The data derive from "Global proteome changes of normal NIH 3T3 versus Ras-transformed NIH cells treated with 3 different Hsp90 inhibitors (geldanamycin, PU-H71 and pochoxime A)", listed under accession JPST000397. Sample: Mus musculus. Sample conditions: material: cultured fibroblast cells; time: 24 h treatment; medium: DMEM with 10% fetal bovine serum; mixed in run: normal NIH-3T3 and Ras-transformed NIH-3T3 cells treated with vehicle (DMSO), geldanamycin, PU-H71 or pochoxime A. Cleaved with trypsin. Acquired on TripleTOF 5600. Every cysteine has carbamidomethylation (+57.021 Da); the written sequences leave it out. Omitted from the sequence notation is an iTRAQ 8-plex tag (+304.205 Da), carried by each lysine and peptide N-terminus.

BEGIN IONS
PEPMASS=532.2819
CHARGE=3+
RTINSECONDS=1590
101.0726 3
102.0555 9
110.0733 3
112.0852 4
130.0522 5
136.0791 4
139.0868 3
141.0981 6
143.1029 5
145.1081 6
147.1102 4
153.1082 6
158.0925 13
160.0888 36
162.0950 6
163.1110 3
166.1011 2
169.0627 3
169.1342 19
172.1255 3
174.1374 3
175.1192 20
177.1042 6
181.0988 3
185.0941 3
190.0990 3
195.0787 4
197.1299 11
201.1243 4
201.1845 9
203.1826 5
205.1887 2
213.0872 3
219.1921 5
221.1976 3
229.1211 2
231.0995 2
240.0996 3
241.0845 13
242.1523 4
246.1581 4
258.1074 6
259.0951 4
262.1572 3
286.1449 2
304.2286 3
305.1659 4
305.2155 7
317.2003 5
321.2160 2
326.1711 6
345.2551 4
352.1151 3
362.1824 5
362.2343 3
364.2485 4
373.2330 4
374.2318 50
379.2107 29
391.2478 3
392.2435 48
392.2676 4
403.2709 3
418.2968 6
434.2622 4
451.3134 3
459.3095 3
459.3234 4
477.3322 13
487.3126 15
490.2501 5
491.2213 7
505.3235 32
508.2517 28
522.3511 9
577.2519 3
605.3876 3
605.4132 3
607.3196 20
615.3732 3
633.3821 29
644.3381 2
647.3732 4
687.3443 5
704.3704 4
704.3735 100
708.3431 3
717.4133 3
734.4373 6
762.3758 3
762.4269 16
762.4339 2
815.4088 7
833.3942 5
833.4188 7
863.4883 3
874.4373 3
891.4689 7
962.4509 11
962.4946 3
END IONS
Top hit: SLQEEPVEGFR (99%)
PTMs: only the fixed ones | Chemical formula: C63[13C]7H111N18[15N]O23 | Protein: Ubiquitin-conjugating enzyme E2 R2 (Ube2r2, Q6ZWZ2) | Position in protein: 19-29 | Species: Mus musculus | Neutral mass: 1593.824 Da | Order not shown by the fragments: G9-F10
Marked peaks: 175.1192 -> y1, 379.2107 -> y3, 508.2517 -> y4, 607.3196 -> y5, 704.3735 -> y6, 833.4188 -> y7, 962.4509 -> y8, 392.2435 -> b1, 505.3235 -> b2, 633.3821 -> b3, 762.4269 -> b4, 891.4689 -> b5, 158.0925 -> y1-NH3, 305.1659 -> y2-NH3, 362.1824 -> y3-NH3, 490.2501 -> y4-H2O, 491.2213 -> y4-NH3, 687.3443 -> y6-NH3, 815.4088 -> y7-H2O, 487.3126 -> b2-H2O, 615.3732 -> b3-H2O, 874.4373 -> b5-NH3, 364.2485 -> a1, 477.3322 -> a2, 605.3876 -> a3, 734.4373 -> a4, 169.1342 -> PV-CO internal, 197.1299 -> PV internal, 240.0996 -> QE-H2O internal, 258.1074 -> QE internal, 326.1711 -> EPV internal, 102.0555 -> imm E, 112.0852 -> imm R-NH3